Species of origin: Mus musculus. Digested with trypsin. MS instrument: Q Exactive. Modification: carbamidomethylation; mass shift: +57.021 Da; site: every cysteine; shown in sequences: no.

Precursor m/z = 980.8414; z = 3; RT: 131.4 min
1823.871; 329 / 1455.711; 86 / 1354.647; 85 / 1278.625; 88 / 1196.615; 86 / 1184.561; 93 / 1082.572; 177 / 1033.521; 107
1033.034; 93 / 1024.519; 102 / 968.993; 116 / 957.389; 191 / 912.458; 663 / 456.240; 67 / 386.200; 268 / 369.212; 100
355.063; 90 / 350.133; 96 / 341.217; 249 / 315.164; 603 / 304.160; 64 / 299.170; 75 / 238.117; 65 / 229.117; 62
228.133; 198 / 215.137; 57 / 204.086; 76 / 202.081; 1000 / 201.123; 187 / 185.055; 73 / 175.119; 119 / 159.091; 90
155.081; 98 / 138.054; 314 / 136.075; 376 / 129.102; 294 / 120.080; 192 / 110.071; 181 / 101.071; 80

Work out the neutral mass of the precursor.
Taking the proton mass 1.00728 off the m/z and then multiplying by 3 gives 2939.502 Da.

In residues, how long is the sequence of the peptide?
Length: 26 residues.

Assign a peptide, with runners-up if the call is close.
SNLAYDIVQLPTGLTGIKVTYMEEER, 0.99

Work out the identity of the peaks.
* 101.07 = imm. Q
* 136.08 = imm. Y
* 175.12 = y1
* 185.06 = b2-NH3
* 201.12 = int(VT)
* 202.08 = b2
* 215.14 = int(LT)
* 228.13 = int(NL)
* 229.12 = int(DI)
* 299.17 = int(NLA)
* 304.16 = y2
* 315.16 = b3
* 341.22 = int(IVQ)
* 350.13 = int(AYD)
* 369.21 = int(LPTG)
* 386.20 = b4
* 456.24 = int(DIVQ)
* 912.46 = y16++
* 957.39 = y7
* 968.99 = y17++
* 1024.52 = y18-NH3++
* 1033.03 = y18++
* 1082.57 = y19++
* 1184.56 = y9
* 1196.62 = y21++
* 1354.65 = y11
* 1455.71 = y12

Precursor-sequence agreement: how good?
+2.5 ppm, based on a calculated m/z of 980.8390.

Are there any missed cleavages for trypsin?
Yes: after K18 (1 in all).

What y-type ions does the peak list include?
y1, y2, y7, y9, y11, y12, y16, y17, y18, y19 and y21.